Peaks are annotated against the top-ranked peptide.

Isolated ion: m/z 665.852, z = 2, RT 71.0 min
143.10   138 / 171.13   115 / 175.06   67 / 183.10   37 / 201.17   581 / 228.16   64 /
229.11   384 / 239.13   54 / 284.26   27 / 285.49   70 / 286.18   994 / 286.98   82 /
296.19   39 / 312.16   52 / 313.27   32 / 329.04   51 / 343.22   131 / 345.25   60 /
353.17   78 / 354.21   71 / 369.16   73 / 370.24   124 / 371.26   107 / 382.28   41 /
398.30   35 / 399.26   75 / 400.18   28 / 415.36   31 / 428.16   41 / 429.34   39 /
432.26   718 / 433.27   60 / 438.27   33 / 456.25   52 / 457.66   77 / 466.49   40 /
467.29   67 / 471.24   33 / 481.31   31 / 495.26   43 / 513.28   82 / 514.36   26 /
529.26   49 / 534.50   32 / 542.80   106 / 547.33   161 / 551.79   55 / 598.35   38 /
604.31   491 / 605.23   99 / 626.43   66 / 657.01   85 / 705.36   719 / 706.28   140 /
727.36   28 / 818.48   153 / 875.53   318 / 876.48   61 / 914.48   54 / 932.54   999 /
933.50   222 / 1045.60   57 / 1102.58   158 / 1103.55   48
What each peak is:
175.06 y_1 +R
345.25 y_3 +GL
432.26 y_4 +S
547.33 y_5 +N(deam)
604.31 y_6 +G
705.36 y_7 +T
353.17 y_7 2+
818.48 y_8 +L
875.53 y_9 +G
932.54 y_10 +G
1045.60 y_11 +L
1102.58 y_12 +G
551.79 y_12 2+
229.11 b_2 +DI
286.18 b_3 +G
399.26 b_4 +L
456.25 b_5 +G
513.28 b_6 +G
626.43 b_7 +L
727.36 b_8 +T
529.26 y_5-H2O
914.48 y_10-H2O
542.80 y_12-H2O 2+
495.26 b_6-H2O
201.17 a_2
598.35 a_7
657.01 parent-H2O 2+
400.18 b_4 isotope
433.27 y_4 isotope
514.36 b_6 isotope
605.23 y_6 isotope
706.28 y_7 isotope
876.48 y_9 isotope
933.50 y_10 isotope
1103.55 y_12 isotope
Plausible peptides: {"DIGLGGLTGN(deam)SGLR": "98%"}
Mods: deamidation on N10
Formula: C55H95N17O21
Calculated monoisotopic mass: 1329.6888 Da
Share of listed intensity explained: 81%
Bonds covered: 11 of 13
Measured neutral mass: 1329.689 Da

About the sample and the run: Organisms in this study: Rhizobium sp. Leaf68 and Sphingomonas sp. Leaf257. Digested with trypsin. Tandem mass spectra were obtained on Orbitrap Fusion by means of HCD fragmentation. Expect fragment mass errors of up to 0.5 m/z.